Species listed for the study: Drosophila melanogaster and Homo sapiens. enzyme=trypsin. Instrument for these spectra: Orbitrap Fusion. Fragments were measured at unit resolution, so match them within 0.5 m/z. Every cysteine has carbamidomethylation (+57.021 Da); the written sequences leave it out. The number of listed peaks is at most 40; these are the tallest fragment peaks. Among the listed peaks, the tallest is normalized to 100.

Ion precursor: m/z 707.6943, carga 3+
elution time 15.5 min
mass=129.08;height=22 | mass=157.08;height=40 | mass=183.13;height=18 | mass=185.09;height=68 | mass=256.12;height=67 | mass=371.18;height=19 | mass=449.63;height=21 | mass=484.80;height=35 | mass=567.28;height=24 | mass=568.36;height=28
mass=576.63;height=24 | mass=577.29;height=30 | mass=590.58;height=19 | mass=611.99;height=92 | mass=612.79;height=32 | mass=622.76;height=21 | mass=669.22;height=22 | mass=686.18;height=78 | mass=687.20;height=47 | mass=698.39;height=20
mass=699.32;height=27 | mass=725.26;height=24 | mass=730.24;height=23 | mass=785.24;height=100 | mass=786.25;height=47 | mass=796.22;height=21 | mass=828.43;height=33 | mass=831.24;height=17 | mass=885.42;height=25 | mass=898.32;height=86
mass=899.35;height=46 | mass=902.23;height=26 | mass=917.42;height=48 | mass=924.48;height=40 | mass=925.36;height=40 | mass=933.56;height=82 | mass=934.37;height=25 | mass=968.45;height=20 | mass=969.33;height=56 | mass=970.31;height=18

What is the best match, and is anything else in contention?
SPAPLTSAAQNNALVNNSHSK
Certainty: 99%
Could also be: nothing close

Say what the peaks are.
y1-H2O (129.08); a2 (157.08); b2 (185.09); b3 (256.12); y3 (371.18); y8++ (449.63); b6 (567.28); b12++ (576.63); b13++ (611.99); y18+++ (622.76); y6-NH3 or b14++ (669.22); y6 (686.18); y13++ (699.32); b8 (725.26); y7 (785.24); y7 iso1 (786.25); b9 (796.22); y16++ (828.43); y17++ (885.42); y8 (898.32); y8 iso1 (899.35); b10 (924.48); y18++ (933.56); y9 or y19++ (969.33)

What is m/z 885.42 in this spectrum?
The peak at m/z 885.42 is assigned to y17++, which represents the last 17 residues (LTSAAQNNALVNNSHSK), charge 2+.

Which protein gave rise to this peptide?
AP-2 complex subunit alpha (AP-2alpha, P91926, Drosophila melanogaster), residues 634 to 654 (other genes whose proteins hold it: 1).